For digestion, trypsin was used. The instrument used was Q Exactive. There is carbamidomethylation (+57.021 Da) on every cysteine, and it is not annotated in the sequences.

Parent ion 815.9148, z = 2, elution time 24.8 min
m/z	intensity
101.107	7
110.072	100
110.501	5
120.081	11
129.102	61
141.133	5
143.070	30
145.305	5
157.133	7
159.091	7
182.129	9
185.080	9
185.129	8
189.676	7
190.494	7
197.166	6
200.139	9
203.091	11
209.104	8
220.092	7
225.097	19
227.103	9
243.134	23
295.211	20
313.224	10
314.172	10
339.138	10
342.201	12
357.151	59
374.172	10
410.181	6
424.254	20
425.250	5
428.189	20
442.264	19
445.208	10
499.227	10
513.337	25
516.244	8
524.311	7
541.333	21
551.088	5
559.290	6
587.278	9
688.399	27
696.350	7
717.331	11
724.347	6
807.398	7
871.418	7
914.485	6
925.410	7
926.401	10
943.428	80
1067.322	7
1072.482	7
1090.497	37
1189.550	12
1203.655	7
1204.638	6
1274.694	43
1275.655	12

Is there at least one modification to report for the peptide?
No, none to report.

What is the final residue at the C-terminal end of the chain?
Residue: asparagine (N).

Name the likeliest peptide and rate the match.
#1 KALEVFPEFAAAHSN | firm, 99%

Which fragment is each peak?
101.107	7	a1
110.072	100	Imm-H
110.501	5	?
120.081	11	Imm-F
129.102	61	?
141.133	5	?
143.070	30	?
145.305	5	?
157.133	7	int AL-CO
159.091	7	?
182.129	9	b2-H2O
185.080	9	?
185.129	8	int AL
189.676	7	?
190.494	7	?
197.166	6	?
200.139	9	b2
203.091	11	?
209.104	8	int AH
220.092	7	y2
225.097	19	int HS
227.103	9	int PE
243.134	23	int LE
295.211	20	b3-H2O
313.224	10	b3
314.172	10	int ALE
339.138	10	y3-H2O
342.201	12	int LEV
357.151	59	y3
374.172	10	int FPE
410.181	6	y4-H2O
424.254	20	b4-H2O
425.250	5	?
428.189	20	y4
442.264	19	b4
445.208	10	int PEFA
499.227	10	y5
513.337	25	a5
516.244	8	int PEFAA
524.311	7	b5-NH3
541.333	21	b5
551.088	5	?
559.290	6	?
587.278	9	int PEFAAA
688.399	27	b6
696.350	7	?
717.331	11	y7
724.347	6	?
807.398	7	prec-NH3++
871.418	7	?
914.485	6	b8
925.410	7	y9-H2O
926.401	10	y9-NH3
943.428	80	y9
1067.322	7	?
1072.482	7	y10-H2O
1090.497	37	y10
1189.550	12	y11
1203.655	7	b11
1204.638	6	?
1274.694	43	b12
1275.655	12	?

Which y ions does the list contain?
y2, y3, y4, y5, y7, y9, y10 and y11.

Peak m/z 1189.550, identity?
The ion observed at m/z 1189.550 is y11. It represents the last 11 residues (VFPEFAAAHSN), charge 1+.

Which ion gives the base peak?
That's Imm-H at m/z 110.072, in other words the immonium ion of histidine.

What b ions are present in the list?
b2, b3, b4, b5, b6, b8, b11 and b12.